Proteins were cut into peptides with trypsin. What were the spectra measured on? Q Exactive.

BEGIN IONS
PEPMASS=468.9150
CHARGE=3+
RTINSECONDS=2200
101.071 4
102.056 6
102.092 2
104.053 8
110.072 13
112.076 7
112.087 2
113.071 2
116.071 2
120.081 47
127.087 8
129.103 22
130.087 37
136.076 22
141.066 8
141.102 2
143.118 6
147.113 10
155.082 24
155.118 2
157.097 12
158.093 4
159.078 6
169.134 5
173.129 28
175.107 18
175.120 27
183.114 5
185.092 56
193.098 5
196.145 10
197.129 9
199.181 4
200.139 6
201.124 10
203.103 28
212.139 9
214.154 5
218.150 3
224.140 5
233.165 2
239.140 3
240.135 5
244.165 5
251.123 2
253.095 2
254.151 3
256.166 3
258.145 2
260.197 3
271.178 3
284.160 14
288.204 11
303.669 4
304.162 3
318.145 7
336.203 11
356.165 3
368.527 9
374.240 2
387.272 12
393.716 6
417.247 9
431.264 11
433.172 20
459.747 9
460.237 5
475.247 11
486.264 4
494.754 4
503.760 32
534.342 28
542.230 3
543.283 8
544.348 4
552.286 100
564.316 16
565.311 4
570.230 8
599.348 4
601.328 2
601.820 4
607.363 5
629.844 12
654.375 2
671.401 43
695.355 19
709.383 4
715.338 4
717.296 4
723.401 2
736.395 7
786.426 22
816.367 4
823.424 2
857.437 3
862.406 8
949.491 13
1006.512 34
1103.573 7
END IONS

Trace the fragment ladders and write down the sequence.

The precursor at m/z 468.9150, charge 3+, has a neutral mass of 1403.723 Da.

y series, C-terminal end first, starting from the mass of water plus a proton (19.018):
y1 175.120: +156.102 = R
y2 288.204: +113.084 = L/I
y3 387.272: +99.068 = V
y4 534.342: +147.070 = F
y5 671.401: +137.059 = H
y6 786.426: +115.025 = D
y7 949.491: +163.065 = Y
y8 1006.512: +57.021 = G
y9 1103.573: +97.061 = P
End of the y ladder to MH+: 301.16 = a stretch of undetermined residues

Combined: [301.16 Da]PGYDHFVLR. These steps give only the mass of each gap. L = Leu or Ile.

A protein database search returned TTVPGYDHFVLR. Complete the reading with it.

TTV weighs 301.164, for the gap of 301.16.
Its calculated mass is 1403.720 Da, and the precursor gives 1403.723.

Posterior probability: 99%
Matched peaks:
552.286	y9^2
185.092	b2-18
120.081	Imm-F
671.401	y5
1006.512	y8
503.760	y8^2
203.103	b2
534.342	y4
173.129	internal-TV-28
175.120	y1
155.082	internal-PG
136.076	Imm-Y
786.426	y6
433.172	internal-PGYD
175.107	a2
284.160	b3-18
110.072	Imm-H
949.491	y7
387.272	y3
288.204	y2
336.203	y5^2
475.247	y7^2
201.124	internal-TV
368.527	y9^3
197.129	internal-VP
127.087	internal-PG-28
570.230	internal-PGYDH
543.283	y9-18^2
318.145	internal-PGY
1103.573	y9
393.716	y6^2
169.134	internal-VP-28
183.114	internal-TV-18
601.820	y10^2
717.296	internal-PGYDHF
494.754	y8-18^2
158.093	y1-17
271.178	y2-17
254.151	internal-VPG
253.095	internal-DH
654.375	y5-17
112.087	Imm-R-17